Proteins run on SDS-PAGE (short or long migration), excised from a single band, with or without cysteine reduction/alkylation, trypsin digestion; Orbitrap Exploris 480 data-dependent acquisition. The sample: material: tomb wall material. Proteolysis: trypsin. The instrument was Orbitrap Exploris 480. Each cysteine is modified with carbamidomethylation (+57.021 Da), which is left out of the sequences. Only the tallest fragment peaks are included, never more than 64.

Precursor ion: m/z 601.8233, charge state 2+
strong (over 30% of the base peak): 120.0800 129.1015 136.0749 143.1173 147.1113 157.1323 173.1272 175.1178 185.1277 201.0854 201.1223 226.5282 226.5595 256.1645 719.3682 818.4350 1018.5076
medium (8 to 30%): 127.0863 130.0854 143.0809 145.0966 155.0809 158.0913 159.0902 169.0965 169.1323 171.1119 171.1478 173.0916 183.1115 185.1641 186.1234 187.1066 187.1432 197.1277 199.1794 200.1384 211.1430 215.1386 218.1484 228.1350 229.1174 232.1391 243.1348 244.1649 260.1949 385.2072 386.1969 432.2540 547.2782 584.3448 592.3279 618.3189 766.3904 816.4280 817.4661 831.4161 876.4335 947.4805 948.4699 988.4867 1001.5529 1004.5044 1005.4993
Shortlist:
1. AIAEVTADVTGR, 99%
Chemical formula: C50H87N15O19; Theoretical neutral mass: 1201.6303 Da; Error: +1.5 ppm; Share of listed intensity explained: 34%; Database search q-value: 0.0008; Precursor neutral mass: 1201.632 Da; Residues the ladder does not order: A1-I2, V9-T10
Matched peaks: 157.1323: a(2) | 158.0913: y(1)-17 | 175.1178: y(1) | 185.1277: b(2) | 232.1391: y(2) | 256.1645: b(3) | 385.2072: b(4) | 432.2540: y(4) | 547.2782: y(5) | 618.3189: y(6) | 719.3682: y(7) | 818.4350: y(8) | 947.4805: y(9) | 1018.5076: y(10)